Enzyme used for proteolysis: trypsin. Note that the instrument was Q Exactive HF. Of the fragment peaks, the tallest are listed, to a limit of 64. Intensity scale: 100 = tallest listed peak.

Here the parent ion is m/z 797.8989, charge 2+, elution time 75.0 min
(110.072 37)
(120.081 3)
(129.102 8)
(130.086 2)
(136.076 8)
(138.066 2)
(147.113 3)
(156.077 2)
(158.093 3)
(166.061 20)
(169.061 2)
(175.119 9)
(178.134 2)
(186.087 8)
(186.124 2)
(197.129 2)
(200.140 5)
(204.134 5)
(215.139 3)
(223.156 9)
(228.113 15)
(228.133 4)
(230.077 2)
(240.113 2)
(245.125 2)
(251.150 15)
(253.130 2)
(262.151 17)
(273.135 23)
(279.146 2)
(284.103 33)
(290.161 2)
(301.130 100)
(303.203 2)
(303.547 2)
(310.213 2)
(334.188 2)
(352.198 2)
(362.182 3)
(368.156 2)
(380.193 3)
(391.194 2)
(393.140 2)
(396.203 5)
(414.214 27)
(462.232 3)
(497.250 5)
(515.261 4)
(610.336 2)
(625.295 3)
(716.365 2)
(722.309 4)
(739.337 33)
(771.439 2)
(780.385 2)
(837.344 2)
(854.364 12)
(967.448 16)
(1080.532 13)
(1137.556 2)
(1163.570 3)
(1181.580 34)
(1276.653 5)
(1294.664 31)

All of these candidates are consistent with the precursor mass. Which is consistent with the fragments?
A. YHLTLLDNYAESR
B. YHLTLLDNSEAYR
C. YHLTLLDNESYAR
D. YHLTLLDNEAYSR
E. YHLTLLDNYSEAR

Answer: A
For the b and y ions, the match counts are 15 for A, 12 for B, 12 for C, 13 for D and 13 for E.

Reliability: confident, 99%
Fragment annotation:
301.130: b2
110.072: H immonium
1181.580: y10
739.337: y6
1294.664: y11
414.214: b3
273.135: a2
262.151: y2
967.448: y8
251.150: int(HL)
1080.532: y9
854.364: y7
223.156: int(HL-28)
175.119: y1
136.076: Y immonium
497.250: b4-18
396.203: b3-18
1276.653: y11-18
515.261: b4
722.309: y6-17
625.295: y5
462.232: y4
1163.570: y10-18
158.093: y1-17
215.139: int(LT)
352.198: int(HLT)
245.125: y2-17
610.336: b5-18
334.188: int(HLT-18)
197.129: int(LT-18)
393.140: int(DNY)
716.365: y12^2
837.344: y7-17
391.194: y3
230.077: int(DN)